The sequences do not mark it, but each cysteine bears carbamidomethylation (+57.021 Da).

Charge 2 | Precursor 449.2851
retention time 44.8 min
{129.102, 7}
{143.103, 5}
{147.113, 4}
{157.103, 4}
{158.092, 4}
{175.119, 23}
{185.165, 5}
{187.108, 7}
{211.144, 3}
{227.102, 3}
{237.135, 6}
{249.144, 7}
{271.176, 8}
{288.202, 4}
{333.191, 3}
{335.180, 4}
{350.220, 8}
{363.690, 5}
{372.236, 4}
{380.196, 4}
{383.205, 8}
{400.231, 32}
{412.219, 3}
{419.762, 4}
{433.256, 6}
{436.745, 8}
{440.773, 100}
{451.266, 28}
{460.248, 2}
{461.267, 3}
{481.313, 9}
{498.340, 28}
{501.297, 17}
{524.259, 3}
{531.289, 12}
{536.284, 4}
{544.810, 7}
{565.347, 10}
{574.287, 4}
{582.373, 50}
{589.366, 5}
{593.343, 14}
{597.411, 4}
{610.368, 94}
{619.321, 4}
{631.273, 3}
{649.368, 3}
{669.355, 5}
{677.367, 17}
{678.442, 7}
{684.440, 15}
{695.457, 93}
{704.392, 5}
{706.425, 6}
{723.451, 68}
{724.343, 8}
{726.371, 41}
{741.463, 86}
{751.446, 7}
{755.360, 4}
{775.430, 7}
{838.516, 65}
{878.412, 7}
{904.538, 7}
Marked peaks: 175.119: y1, 288.202: y2, 498.340: y4, 597.411: y5, 684.440: y6, 741.463: y7, 400.231: b4, 249.144: b5²⁺, 610.368: b6, 723.451: b7, 158.092: y1-NH3, 271.176: y2-NH3, 481.313: y4-NH3, 383.205: b4-NH3, 593.343: b6-NH3, 706.425: b7-NH3, 372.236: a4, 582.373: a6, 695.457: a7, 440.773: parent-NH3²⁺, 187.108: internal SV, 211.144: internal PI
Best hit: RGSVPILR, 99%
Chemical formula: C39H72N14O10 | Theoretical neutral mass: 896.5556 Da | Share of listed intensity explained: 65% | Cleavages seen: 7 of 7 | Protein match: Protein 4.2 (EPB42, P16452) | Position in protein: 246-253 | Protein's organism: Homo sapiens | Observed mass: 896.556 Da

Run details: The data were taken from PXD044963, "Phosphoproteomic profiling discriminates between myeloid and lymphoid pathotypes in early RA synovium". The sample comes from Homo sapiens. Recorded for this sample: material: synovial tissue biopsy; clinical group: rheumatoid arthritis, myeloid pathotype; treatment: none (treatment-naive); extract: total proteome. Digestion enzyme: trypsin. Mass spectrometer: Q Exactive.